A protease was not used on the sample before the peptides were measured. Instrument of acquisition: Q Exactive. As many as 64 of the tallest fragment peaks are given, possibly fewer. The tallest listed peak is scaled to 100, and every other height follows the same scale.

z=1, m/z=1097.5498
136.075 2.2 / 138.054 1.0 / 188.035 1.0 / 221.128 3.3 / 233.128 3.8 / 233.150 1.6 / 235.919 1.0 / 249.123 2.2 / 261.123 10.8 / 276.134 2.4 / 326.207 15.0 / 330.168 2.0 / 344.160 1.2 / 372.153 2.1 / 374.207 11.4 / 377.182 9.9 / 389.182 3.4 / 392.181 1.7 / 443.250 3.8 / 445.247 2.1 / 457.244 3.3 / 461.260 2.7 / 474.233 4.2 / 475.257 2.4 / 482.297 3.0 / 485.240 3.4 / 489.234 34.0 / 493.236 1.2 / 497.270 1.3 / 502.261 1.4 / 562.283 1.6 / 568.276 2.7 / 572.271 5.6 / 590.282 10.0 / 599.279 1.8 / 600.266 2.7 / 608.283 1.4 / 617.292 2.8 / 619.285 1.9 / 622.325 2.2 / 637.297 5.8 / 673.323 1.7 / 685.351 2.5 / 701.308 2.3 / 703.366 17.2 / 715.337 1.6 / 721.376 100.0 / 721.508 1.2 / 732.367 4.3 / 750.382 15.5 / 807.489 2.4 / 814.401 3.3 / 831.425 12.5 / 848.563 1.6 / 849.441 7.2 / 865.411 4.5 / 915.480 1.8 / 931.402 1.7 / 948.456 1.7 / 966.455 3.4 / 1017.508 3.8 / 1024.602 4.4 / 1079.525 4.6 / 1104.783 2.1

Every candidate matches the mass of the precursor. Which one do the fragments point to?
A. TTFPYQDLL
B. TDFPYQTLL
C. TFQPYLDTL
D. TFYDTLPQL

C = TFQPYLDTL. Matched fragment ions of the b and y series: 1 for A, 1 for B, 11 for C and 3 for D.

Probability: 99%
Peak annotations:
Y immonium	136.075
a2	221.128
internal-PY-CO	233.128
y2	233.150
b2	249.123
internal-PY	261.123
internal-FQ	276.134
y3-H2O	330.168
internal-PYL	374.207
b3	377.182
internal-QPY	389.182
internal-YLD	392.181
y4-H2O	443.250
y4	461.260
b4	474.233
internal-PYLD	489.234
internal-PYLDT	590.282
b5-H2O	619.285
b5	637.297
y6-H2O	703.366
y6	721.376
b6-H2O	732.367
b6	750.382
y7-H2O	831.425
y7	849.441
b7	865.411
b8	966.455